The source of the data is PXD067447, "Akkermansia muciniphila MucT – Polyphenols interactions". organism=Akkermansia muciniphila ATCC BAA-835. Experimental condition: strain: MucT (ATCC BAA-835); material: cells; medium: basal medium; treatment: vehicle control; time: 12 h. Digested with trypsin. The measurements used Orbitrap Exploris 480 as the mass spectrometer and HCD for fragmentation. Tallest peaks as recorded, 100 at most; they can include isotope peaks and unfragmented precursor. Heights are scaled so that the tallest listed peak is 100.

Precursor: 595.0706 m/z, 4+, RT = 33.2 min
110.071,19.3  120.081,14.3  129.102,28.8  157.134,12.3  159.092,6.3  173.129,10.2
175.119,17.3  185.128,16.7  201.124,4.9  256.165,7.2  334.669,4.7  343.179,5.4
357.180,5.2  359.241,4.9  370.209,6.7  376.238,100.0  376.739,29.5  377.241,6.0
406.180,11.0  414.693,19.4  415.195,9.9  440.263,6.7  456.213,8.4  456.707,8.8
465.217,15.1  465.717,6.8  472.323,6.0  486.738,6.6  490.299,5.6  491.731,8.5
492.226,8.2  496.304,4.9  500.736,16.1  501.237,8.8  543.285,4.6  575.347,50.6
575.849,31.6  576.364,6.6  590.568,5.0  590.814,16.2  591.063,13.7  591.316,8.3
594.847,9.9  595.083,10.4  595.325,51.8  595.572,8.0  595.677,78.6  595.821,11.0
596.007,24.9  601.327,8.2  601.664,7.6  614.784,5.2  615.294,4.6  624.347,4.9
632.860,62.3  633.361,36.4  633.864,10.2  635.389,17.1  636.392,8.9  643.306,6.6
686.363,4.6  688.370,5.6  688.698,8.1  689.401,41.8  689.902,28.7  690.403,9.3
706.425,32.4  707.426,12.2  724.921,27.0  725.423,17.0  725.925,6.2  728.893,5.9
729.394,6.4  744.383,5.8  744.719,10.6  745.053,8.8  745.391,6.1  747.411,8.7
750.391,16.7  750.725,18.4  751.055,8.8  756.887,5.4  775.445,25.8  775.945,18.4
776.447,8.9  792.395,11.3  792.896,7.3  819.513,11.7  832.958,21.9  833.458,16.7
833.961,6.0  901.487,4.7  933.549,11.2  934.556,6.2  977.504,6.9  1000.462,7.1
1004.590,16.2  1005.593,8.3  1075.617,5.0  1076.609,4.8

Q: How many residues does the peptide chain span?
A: 20 amino acid residues.

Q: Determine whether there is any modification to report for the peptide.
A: The answer is no.

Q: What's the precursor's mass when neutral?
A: Multiplying (m/z − 1.00728) by 4 gives a neutral mass of 2376.253 Da.

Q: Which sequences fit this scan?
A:
- KWNFHDTAIDGILDVRHAIR 0.99

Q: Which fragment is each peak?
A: 110.07: immonium H, 120.08: immonium F, 157.13: internal AI-CO, 159.09: immonium W, 175.12: y1, 185.13: internal AI, 357.18: b5++, 359.24: y3, 376.24: y6++, 376.74: y6++ isotope, 377.24: y6++ 2nd isotope, 406.18: b6-NH3++, 414.69: b6++, 415.20: b6++ isotope, 456.21: b7-H2O++, 456.71: b7-NH3++, 465.22: b7++, 465.72: b7++ isotope, 490.30: y8++, 491.73: b8-H2O++, 492.23: b8-NH3++, 496.30: y4, 500.74: b8++, 501.24: b8++ isotope, 575.35: y10++, 575.85: y10++ isotope, 590.57: prec-H2O++++, 590.81: prec-NH3++++, 591.06: prec-NH3++++ isotope, 591.32: prec-NH3++++ 2nd isotope, 601.33: y16+++, 601.66: y16+++ isotope, 624.35: y11-NH3++, 632.86: y11++, 633.36: y11++ isotope, 633.86: y11++ 2nd isotope, 643.31: b11++, 688.37: y18+++, 688.70: y18+++ isotope, 689.40: y12++, 689.90: y12++ isotope, 690.40: y12++ 2nd isotope, 724.92: y13++, 725.42: y13++ isotope, 725.93: y13++ 2nd isotope, 750.39: y19+++, 750.73: y19+++ isotope, 751.06: y19+++ 2nd isotope, 775.45: y14++, 775.95: y14++ isotope, 776.45: y14++ 2nd isotope, 832.96: y15++, 833.46: y15++ isotope, 833.96: y15++ 2nd isotope, 901.49: y16++, 1000.46: b8

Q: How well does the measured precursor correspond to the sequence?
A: Error +3.4 ppm vs. calculated m/z 595.0686.

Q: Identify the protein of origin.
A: site-specific DNA-methyltransferase (cytosine-N(4)-specific) (Amuc_0325, B2UMV9), residues 142 to 161.

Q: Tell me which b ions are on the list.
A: b5, b6, b7, b8 and b11.

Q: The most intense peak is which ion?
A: The annotation at m/z 376.238 is y6++, which stands for the last 6 residues (VRHAIR), charge 2+.